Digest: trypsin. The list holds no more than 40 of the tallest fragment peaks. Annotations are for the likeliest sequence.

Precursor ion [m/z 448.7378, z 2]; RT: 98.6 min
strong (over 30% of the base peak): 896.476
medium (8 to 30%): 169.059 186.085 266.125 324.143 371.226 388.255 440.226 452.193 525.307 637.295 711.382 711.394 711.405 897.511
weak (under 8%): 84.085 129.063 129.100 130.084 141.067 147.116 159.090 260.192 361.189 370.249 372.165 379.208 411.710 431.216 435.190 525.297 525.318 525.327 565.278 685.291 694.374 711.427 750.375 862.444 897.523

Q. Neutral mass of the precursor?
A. The value is 895.461 Da, the product of (m/z − 1.00728) and 2.

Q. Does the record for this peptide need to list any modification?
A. None.

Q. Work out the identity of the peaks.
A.
m/z 260.192: y_2
m/z 388.255: y_3
m/z 525.318: y_4
m/z 711.394: y_5
m/z 186.085: b_2
m/z 372.165: b_3
m/z 637.295: b_5
m/z 750.375: b_6
m/z 130.084: y_1-NH3
m/z 371.226: y_3-NH3
m/z 694.374: y_5-NH3
m/z 411.710: y_6-NH3 2+
m/z 169.059: b_2-NH3
m/z 440.226: parent-NH3 2+
m/z 896.476: parent
m/z 379.208: int HQL
m/z 159.090: imm(W)

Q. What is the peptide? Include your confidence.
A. GQWHQLK
How sure: almost certain

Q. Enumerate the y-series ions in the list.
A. y2, y3, y4 and y5.

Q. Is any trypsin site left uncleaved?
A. Zero.